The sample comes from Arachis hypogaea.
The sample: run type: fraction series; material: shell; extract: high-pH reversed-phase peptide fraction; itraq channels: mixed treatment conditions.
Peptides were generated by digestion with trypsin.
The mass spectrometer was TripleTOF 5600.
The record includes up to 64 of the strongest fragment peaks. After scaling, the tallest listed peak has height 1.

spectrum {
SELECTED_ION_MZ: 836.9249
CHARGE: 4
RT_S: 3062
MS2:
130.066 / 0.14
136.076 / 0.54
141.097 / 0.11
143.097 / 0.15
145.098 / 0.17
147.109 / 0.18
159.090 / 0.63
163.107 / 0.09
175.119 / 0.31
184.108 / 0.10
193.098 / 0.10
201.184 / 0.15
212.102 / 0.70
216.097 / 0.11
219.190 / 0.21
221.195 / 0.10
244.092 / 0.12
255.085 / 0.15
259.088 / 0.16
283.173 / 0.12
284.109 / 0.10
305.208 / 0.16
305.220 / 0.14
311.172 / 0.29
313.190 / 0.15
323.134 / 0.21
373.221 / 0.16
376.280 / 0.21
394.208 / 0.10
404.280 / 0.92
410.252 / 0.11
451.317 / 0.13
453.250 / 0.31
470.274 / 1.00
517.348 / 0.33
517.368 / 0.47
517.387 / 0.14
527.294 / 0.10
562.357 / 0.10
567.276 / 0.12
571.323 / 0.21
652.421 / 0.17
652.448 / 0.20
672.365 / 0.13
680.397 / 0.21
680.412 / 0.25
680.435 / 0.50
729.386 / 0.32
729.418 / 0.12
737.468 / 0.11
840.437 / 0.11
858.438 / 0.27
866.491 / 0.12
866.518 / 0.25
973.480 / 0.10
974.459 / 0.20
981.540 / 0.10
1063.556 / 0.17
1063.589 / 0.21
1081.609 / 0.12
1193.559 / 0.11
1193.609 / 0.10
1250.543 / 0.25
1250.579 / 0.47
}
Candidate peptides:
  [+304.2054]-VLYWNTVNEPNVFTIGGYDEGTTPPTR | 99%
Modifications: an iTRAQ 8-plex tag on the N-terminus
Formula: C145[13C]7H226N37[15N]O47
Theoretical neutral mass: 3343.6668 Da
Mass error: +1.1 ppm
Share of listed intensity explained: 61%
Bond coverage: 15 of 26
Order not fixed by the main ion series: N5-T6, V7-I15, G17-Y18, P25-T26
Fragment matches: 136.076 = Y immonium, 159.090 = W immonium, 175.119 = y1, 184.108 = int PN-CO, 212.102 = int PN, 216.097 = int NT, 244.092 = int NE, 311.172 = int PNV, 373.221 = y3, 376.280 = a1, 404.280 = b1, 453.250 = y4-NH3, 470.274 = y4, 517.368 = b2, 571.323 = y5, 652.421 = a3, 672.365 = y6, 680.435 = b3, 729.386 = y7, 840.437 = y8-H2O, 858.438 = y8, 866.518 = b4, 973.480 = y9, 1063.589 = b6-H2O, 1081.609 = b6, 1193.559 = y11, 1250.579 = y12